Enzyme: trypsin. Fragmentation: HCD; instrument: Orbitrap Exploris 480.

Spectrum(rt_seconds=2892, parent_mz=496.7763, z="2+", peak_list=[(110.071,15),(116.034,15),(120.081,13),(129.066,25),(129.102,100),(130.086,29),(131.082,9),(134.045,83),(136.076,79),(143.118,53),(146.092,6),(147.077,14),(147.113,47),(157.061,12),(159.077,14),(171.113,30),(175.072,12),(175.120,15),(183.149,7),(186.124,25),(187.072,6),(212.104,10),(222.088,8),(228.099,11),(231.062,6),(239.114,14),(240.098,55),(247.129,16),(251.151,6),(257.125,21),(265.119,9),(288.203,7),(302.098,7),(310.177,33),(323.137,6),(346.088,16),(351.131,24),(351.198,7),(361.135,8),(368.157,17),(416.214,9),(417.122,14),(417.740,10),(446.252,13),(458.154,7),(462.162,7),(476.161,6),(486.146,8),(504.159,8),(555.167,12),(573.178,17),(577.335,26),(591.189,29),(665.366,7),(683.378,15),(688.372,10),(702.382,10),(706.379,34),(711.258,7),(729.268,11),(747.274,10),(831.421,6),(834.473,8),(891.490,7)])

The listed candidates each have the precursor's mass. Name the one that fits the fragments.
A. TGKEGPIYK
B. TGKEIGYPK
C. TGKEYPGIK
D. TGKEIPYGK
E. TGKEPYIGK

Choice A (TGKEGPIYK).

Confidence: firm
Assignments:
  147.11 y1
  310.18 y2
  577.34 y5
  706.38 y6
  834.47 y7
  417.74 y7^2
  891.49 y8
  446.25 y8^2
  159.08 b2
  416.21 b4
  683.38 b7
  129.10 y1-H2O
  130.09 y1-NH3
  688.37 y6-H2O
  665.37 b7-H2O
  131.08 a2
  136.08 imm Y